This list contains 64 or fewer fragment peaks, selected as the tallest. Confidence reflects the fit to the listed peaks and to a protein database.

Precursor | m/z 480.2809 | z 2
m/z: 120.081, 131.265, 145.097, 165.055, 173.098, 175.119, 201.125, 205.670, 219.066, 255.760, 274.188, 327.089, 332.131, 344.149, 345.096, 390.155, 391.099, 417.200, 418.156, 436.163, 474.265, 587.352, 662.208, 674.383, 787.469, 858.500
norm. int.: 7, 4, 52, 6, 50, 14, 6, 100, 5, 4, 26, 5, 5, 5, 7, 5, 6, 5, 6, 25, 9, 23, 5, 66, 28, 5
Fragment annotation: 175.119 is y1 +R | 274.188 is y2 +V | 474.265 is y4 +AE | 587.352 is y5 +L | 674.383 is y6 +S | 787.469 is y7 +I | 858.500 is y8 +A | 145.097 is a2 | 201.125 is int. IS
Shortlist:
#1 TAISLAEVR 99%
Calculated monoisotopic mass: 958.5447 Da; Share of listed intensity explained: 48%; Order not shown by the fragments: A6-E7

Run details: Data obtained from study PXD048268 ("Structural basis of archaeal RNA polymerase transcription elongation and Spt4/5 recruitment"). The sample was obtained from Pyrococcus furiosus. Sample conditions: strain: HisOnly; material: His-tag affinity eluate from cell lysate; genotype: plasmid expressing 6xHis-tag only; treatment: pulldown bait: His-tag only (control); time: 12 hours growth; medium: half-strength SME with yeast extract, peptone, pyruvate; setting: 95 °C, anaerobic. Peptides were produced with trypsin as the protease. Source instrument: Q Exactive HF.